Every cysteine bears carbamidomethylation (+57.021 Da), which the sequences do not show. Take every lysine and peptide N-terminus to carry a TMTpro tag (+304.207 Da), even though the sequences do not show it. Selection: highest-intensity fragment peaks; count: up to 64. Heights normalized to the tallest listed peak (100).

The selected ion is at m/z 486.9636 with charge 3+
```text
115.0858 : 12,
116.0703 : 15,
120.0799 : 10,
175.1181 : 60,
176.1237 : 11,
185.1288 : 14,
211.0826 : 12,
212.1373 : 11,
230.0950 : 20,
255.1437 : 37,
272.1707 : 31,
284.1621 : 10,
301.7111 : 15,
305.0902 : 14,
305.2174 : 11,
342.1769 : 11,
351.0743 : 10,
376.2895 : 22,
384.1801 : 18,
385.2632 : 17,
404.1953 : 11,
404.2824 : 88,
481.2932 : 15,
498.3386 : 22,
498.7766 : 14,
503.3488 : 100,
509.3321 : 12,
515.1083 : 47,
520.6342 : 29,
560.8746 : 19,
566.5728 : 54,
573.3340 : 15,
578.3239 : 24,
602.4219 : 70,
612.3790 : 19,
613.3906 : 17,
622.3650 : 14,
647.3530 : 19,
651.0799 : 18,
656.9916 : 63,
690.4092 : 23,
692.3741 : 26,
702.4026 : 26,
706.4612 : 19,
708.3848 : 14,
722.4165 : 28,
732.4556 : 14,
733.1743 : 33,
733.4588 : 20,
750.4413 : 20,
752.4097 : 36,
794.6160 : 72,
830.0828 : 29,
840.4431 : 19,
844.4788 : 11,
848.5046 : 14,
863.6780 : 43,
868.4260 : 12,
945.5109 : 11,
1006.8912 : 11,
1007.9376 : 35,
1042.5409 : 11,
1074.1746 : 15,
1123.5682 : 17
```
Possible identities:
1) VVVMNNILPR (0.99)
Modified residues: only the fixed ones
Theoretical neutral mass: 1457.8713 Da
Matched intensity: 33%
Cleavages seen: 8 of 9
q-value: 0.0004
Protein match: Phosphatidylinositol 4-phosphate 5-kinase type-1 gamma (PIP5K1C, O60331)
Organism: Homo sapiens
Neutral mass: 1457.869 Da
Order not fixed by the main ion series: none
Fragment assignments:
y1	175.12
y1 isotope	176.12
y2-NH3	255.14
y2	272.17
int. NNI	342.18
a1	376.29
b1	404.28
prec-NH3 3+	481.29
y4	498.34
b2	503.35
b3	602.42
y5	612.38
b4	733.46
y7-NH3	840.44

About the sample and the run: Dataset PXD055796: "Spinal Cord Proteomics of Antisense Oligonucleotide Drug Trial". The biological material was derived from Homo sapiens. Sample details: run type: fraction series; material: spinal cord tissue; extract: high-pH reversed-phase peptide fraction; fraction: 28. Proteolysis: trypsin. Instrument = Orbitrap Astral; fragmentation = HCD.